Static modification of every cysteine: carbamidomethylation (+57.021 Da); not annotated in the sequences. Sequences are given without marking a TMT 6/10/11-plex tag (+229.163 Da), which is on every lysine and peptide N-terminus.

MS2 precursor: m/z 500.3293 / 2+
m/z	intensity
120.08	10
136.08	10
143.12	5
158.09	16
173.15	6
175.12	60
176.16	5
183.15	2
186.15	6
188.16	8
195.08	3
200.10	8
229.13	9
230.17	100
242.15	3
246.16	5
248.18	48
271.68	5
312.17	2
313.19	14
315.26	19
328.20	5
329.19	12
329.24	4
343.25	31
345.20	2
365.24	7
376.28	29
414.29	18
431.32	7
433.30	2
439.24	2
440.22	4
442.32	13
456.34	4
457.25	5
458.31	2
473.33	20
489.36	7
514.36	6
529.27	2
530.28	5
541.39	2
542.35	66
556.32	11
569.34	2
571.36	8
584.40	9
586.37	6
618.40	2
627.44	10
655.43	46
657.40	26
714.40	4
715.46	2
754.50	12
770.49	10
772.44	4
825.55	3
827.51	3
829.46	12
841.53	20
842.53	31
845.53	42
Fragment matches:
- y(1)-NH3, 158.09
- y(1), 175.12
- y(2)-NH3, 229.13
- tag ion, 230.17
- y(2), 246.16
- internal AQL, 313.19
- a(1), 315.26
- y(3)-NH3, 328.20
- b(1), 343.25
- b(2), 414.29
- y(4), 458.31
- a(3), 514.36
- b(3), 542.35
- y(5)-NH3, 569.34
- y(5), 586.37
- a(4), 627.44
- b(4), 655.43
- y(6), 657.40
- b(5), 754.50
- b(6), 825.55
Match: IAQLVAR
Reliability: high, 99%
Modifications: only the fixed ones
Calculated mass: 998.6440 Da
Precursor error: +0.1 ppm
Explained intensity: 53%
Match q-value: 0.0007
Protein: Tudor domain-containing protein 7 (TDRD7, Q8NHU6)
Organism: Homo sapiens

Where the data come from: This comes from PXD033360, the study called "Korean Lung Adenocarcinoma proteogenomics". This sample is of Homo sapiens origin. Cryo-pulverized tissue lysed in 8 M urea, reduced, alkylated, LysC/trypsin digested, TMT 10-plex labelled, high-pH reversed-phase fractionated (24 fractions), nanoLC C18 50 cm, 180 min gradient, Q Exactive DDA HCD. The sample: material: lung tissue; clinical group: never-smoker lung adenocarcinoma without EGFR or ALK alteration; extract: tryptic peptides, high-pH reversed-phase fraction, global proteome; fraction: 20. The sample was digested using trypsin. Spectra were recorded on Q Exactive using HCD fragmentation.